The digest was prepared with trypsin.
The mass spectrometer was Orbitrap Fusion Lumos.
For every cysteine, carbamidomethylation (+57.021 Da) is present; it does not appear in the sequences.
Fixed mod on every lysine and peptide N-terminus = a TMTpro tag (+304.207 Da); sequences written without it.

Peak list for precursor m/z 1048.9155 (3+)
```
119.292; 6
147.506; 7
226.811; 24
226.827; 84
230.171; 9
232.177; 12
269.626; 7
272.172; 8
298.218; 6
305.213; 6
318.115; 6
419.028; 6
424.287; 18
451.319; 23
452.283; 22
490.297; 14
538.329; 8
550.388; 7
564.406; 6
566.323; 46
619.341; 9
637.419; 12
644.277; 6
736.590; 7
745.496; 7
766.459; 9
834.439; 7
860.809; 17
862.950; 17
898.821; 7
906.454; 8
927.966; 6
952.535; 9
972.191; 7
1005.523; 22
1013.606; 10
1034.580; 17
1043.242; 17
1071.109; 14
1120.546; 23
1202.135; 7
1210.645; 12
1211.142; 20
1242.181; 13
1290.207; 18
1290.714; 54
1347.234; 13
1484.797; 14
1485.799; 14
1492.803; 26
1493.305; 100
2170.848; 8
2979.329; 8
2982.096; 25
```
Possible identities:
1. FNPPKVEGKDDVTGEELTTR (confidence 0.99)
Mods: only the fixed ones
Monoisotopic mass: 3143.7284 Da
Matched intensity: 36%
Cleavages seen: 10 of 19
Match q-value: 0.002
Order not shown by the fragments: P3-E7, K9-D10, T13-E15, L17-T19
Peak annotations: 490.297 (y4) | 619.341 (y5 +E) | 906.454 (y8 +TGE) | 1005.523 (y9 +V) | 1120.546 (y10 +D) | 834.439 (y12^2 +KD) | 862.950 (y13^2 +G) | 1290.207 (y18^2) | 1347.234 (y19^2 +N) | 452.283 (b1 +F) | 566.323 (b2 +N) | 1485.799 (b19^2) | 424.287 (a1) | 538.329 (a2) | 1043.242 (precursor-NH3^3) | 305.213 (intact tag) | 1290.714 (y18^2 iso1)